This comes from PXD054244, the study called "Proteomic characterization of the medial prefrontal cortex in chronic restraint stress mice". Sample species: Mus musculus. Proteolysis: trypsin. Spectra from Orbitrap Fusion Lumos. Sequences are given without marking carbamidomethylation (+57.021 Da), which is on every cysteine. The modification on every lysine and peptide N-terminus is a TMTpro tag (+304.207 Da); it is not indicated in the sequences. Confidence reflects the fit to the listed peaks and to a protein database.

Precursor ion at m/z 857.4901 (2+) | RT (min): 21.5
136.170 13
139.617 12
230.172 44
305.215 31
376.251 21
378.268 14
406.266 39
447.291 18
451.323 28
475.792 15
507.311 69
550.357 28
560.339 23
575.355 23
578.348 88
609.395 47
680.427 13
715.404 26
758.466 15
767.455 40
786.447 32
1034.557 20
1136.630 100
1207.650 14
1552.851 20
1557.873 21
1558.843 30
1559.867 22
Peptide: TTAPGGSASAGTK
Match confidence: 99%
Modifications: only the fixed ones
Theoretical neutral mass: 1712.9554 Da
Error: +6.0 ppm
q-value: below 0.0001
Source protein: Cytoskeleton-associated protein 5 (Ckap5, A2AGT5)
Protein positions: 560-572
Order taken from the database: P4-A8, G11-T12
Peaks accounted for:
136.170 13 ?
139.617 12 ?
230.172 44 ?
305.215 31 intact tag
376.251 21 ?
378.268 14 a1
406.266 39 b1
447.291 18 ?
451.323 28 y1
475.792 15 ?
507.311 69 b2
550.357 28 a3
560.339 23 b3-H2O
575.355 23 ?
578.348 88 b3
609.395 47 y3
680.427 13 y4
715.404 26 ?
758.466 15 ?
767.455 40 y5
786.447 32 ?
1034.557 20 b9
1136.630 100 y10
1207.650 14 y11
1552.851 20 ?
1557.873 21 ?
1558.843 30 ?
1559.867 22 ?